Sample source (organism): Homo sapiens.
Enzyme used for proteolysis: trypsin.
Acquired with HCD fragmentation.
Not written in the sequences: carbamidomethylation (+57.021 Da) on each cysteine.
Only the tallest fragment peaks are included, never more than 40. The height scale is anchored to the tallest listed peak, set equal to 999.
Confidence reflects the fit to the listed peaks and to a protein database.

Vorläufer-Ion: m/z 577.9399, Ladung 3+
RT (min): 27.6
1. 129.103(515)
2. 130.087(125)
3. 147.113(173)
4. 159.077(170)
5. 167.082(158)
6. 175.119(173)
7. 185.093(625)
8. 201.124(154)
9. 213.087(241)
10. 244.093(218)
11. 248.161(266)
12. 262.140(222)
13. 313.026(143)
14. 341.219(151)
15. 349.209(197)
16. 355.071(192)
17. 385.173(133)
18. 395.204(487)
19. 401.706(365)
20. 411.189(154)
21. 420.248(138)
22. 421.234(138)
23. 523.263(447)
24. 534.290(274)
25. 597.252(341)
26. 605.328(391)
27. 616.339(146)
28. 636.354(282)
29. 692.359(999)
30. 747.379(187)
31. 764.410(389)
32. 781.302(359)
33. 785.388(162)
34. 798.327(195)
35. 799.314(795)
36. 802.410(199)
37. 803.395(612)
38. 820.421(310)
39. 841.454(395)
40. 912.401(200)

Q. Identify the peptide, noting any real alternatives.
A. DPPSEAN(+0.98)SIQSANATTK, 0.99

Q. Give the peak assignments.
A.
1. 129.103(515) y1-H2O
2. 130.087(125) y1-NH3
3. 147.113(173) y1
4. 159.077(170) int(SA)
5. 167.082(158) unknown
6. 175.119(173) unknown
7. 185.093(625) a2
8. 201.124(154) int(SI)
9. 213.087(241) b2
10. 244.093(218) unknown
11. 248.161(266) y2
12. 262.140(222) unknown
13. 313.026(143) unknown
14. 341.219(151) unknown
15. 349.209(197) y3
16. 355.071(192) unknown
17. 385.173(133) int(PSEA)
18. 395.204(487) unknown
19. 401.706(365) y8-H2O++
20. 411.189(154) int(PPSE)
21. 420.248(138) y4
22. 421.234(138) unknown
23. 523.263(447) unknown
24. 534.290(274) y5
25. 597.252(341) b6
26. 605.328(391) y6
27. 616.339(146) unknown
28. 636.354(282) unknown
29. 692.359(999) y7
30. 747.379(187) unknown
31. 764.410(389) unknown
32. 781.302(359) b8-H2O
33. 785.388(162) unknown
34. 798.327(195) unknown
35. 799.314(795) b8
36. 802.410(199) y8-H2O
37. 803.395(612) y8-NH3
38. 820.421(310) y8
39. 841.454(395) unknown
40. 912.401(200) b9